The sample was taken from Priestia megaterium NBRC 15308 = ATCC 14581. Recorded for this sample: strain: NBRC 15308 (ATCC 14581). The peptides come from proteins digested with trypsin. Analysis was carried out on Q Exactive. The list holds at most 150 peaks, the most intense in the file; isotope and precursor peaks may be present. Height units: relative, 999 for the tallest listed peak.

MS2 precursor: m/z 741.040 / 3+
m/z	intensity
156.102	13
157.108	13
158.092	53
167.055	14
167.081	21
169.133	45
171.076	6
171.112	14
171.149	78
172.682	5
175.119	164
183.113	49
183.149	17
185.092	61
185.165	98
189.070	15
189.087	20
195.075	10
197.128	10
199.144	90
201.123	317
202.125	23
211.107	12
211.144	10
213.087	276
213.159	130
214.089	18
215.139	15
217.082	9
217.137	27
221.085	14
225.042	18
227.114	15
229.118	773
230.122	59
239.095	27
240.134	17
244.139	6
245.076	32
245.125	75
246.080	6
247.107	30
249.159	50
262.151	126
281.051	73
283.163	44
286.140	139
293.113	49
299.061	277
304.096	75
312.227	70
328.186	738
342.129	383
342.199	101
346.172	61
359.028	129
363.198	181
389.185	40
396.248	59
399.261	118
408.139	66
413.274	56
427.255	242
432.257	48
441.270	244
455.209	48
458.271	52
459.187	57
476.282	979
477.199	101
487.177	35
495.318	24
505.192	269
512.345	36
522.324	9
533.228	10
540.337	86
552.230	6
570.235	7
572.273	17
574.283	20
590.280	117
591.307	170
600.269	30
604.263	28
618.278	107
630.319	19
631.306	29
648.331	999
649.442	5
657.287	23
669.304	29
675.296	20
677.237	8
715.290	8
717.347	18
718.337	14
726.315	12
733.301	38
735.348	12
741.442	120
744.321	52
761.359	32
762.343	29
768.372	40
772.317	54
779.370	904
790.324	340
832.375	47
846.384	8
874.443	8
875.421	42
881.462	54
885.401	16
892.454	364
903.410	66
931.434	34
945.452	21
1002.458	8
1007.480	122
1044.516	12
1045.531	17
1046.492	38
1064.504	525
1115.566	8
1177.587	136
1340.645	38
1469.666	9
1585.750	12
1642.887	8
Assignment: VEVVIPDEYLGDIMGDITSR (99%)
Cleavages seen: 17 of 19
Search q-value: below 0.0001
From protein: Elongation factor G (fusA, A0A0B6ALB8)
Residues: 606-625
Observed mass: 2220.098 Da
Residues whose order the peaks leave open: V1-E2, P6-D7
Ion assignments: y6 648.331, y4 476.282, y7 779.370, b2 229.118, b3 328.186, y10 1064.504, internal PDE 342.129, y8 892.454, a2 201.123, internal PD 213.087, internal PDEY 505.192, internal EVVI 441.270, b4 427.255, y3 363.198, y5 591.307, y1 175.119, internal LGD 286.140, y11 1177.587, internal VI 213.159, y2 262.151, y9 1007.480, a4 399.261, internal PDEYL 618.278, internal VI-CO 185.165, internal VV 199.144, b5 540.337, internal VV-CO 171.149, internal MGD 304.096, y2-NH3 245.125, internal VVI 312.227, internal DEY 408.139, y3-NH3 346.172, internal PD-CO 185.092, b2 isotope 230.122, b8 881.462, y1-NH3 158.092, y4-H2O 458.271, internal EY 293.113, y8-NH3 875.421, y10-H2O 1046.492, y12 1340.645, a5 512.345, y7-H2O 761.359, internal DE 245.076, y7-NH3 762.343, y6-NH3 631.306, a2 isotope 202.125, internal PDEYLG 675.296, internal TS 189.087, y5-NH3 574.283, y6-H2O 630.319, internal PD isotope 214.089, internal IP-CO 183.149, internal IT 215.139, internal MG 189.070, internal LG 171.112, y1-H2O 157.108, y13++ 735.348, b2-H2O 211.107, b9 1044.516, internal IP 211.144, internal IT-H2O 197.128, b5-H2O 522.324, internal DE-CO 217.082, y8-H2O 874.443, internal TS-H2O 171.076, y2-H2O 244.139, internal DE isotope 246.080